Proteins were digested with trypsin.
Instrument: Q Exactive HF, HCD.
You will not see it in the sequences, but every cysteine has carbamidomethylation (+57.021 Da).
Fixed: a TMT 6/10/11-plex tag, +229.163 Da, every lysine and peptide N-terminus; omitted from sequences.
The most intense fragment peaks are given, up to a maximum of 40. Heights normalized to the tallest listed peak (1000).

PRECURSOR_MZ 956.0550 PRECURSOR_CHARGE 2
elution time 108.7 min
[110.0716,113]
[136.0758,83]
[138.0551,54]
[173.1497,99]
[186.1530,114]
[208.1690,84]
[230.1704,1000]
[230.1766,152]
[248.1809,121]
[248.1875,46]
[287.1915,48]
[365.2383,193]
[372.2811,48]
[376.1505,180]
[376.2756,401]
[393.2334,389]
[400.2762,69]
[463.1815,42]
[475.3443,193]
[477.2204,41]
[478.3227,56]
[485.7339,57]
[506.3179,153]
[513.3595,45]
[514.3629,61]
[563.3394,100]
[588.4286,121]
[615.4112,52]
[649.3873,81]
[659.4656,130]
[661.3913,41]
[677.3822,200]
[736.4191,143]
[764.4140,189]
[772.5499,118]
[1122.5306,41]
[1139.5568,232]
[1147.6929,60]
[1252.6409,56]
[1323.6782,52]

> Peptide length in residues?
Its length is 13 residues.

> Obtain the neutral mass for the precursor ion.
In daltons, 1910.095, from (m/z − 1.00728) × 2.

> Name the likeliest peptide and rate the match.
1) YLGNSPYDIALVK - 0.99

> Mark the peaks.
[(136.0758, "imm. Y"), (230.1704, "tag ion"), (365.2383, "a1"), (376.1505, "PYD internal"), (376.2756, "y1"), (393.2334, "b1"), (463.1815, "SPYD internal"), (475.3443, "y2"), (478.3227, "a2"), (506.3179, "b2"), (563.3394, "b3"), (588.4286, "y3"), (649.3873, "a4"), (659.4656, "y4"), (677.3822, "b4"), (736.4191, "a5"), (764.4140, "b5"), (772.5499, "y5"), (1122.5306, "b8-NH3"), (1139.5568, "b8"), (1147.6929, "y8"), (1252.6409, "b9"), (1323.6782, "b10")]

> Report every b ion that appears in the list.
b1, b2, b3, b4, b5, b8, b9 and b10.